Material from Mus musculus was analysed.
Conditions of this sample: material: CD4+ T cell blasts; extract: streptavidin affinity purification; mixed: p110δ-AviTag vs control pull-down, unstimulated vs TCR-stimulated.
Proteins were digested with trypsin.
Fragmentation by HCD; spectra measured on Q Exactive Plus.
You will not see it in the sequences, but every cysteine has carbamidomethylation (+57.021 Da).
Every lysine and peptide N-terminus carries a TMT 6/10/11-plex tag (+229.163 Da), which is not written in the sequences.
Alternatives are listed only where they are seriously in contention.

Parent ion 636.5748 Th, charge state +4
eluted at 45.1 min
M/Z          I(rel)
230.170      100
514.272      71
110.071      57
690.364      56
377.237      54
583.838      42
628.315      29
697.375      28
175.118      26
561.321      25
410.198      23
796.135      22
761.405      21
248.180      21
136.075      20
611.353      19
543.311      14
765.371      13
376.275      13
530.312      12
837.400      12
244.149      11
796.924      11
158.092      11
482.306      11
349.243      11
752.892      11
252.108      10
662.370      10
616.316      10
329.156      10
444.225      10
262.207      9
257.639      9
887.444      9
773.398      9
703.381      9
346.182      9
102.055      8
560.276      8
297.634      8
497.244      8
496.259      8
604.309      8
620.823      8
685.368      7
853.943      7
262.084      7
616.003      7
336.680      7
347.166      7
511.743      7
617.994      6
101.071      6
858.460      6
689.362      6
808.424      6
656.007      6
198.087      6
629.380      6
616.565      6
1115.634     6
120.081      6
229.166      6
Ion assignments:
175.118	y1 +R
346.182	y3 +GN
514.272	y5 +PA
257.639	y5++
628.315	y6 +N
765.371	y7 +H
611.353	y9++ +KV
697.375	y11++ +GD
761.405	y12++ +Q
796.924	y13++ +A
853.943	y14++ +N
377.237	b1 +F
561.321	b3 +PS
690.364	b4 +E
837.400	b5 +M[Oxidation]
158.092	y1-NH3
329.156	y3-NH3
497.244	y5-NH3
752.892	y12-NH3++
543.311	b3-H2O
773.398	b5-CH4SO
887.444	b6-CH4SO
349.243	a1
662.370	a4
252.108	int HN
262.084	int M[Oxidation]N
530.312	int GDK
629.380	int GDKV
101.071	Q immonium
102.055	E immonium
110.071	H immonium
120.081	F immonium
230.170	intact tag
Possible sequences:
- FPSEM[Oxidation]NAQGDKVHNPAGNR (99%)
Matched intensity: 68%
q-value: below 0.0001
Protein's organism: Mus musculus